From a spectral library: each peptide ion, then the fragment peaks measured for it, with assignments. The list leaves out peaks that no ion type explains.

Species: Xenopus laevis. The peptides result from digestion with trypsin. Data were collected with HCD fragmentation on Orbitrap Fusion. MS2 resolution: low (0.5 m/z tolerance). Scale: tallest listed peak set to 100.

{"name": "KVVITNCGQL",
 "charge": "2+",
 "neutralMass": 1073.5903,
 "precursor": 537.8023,
 "mz_array": [132.0,243.1,327.2,412.3,440.3,541.3,618.2,655.4,656.3,731.4,758.4,798.4,815.4,816.4,928.3,929.4,943.4],
 "intensity_array": [100,81,89,50,98,31,25,56,19,19,46,19,56,25,11,13,54],
 "assignment": ["y1","y2-NH3","b3","a4","b4","b5","y6-NH3","b6","b6 iso1","y7-NH3","b7","b8-NH3","b8","b8 iso1","y9-H2O","y9-NH3","b9"]}
Posterior probability: 99%

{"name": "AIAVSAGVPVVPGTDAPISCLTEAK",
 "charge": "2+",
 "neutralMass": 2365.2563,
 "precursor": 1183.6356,
 "mz_array": [185.0,256.1,355.1,485.3,552.3,570.2,571.4,641.3,651.4,669.3,670.3,702.0,751.5,837.4,961.5,962.4,1032.5,1147.6,1402.6,1403.7,1501.7,1697.9,1698.8],
 "intensity_array": [11,22,15,12,28,37,12,11,12,28,12,11,20,26,26,9,18,12,100,73,13,58,73],
 "assignment": ["b2","b3","b4","a6","b7-H2O","b7","b7 iso1","a8","b8-H2O","b8","b8 iso1","y14++","y7 or y15++","a10","y9","y9 iso1","y10","y11","y14","y14 iso1","y15","y17","y17 iso1"]}
Posterior probability: 98%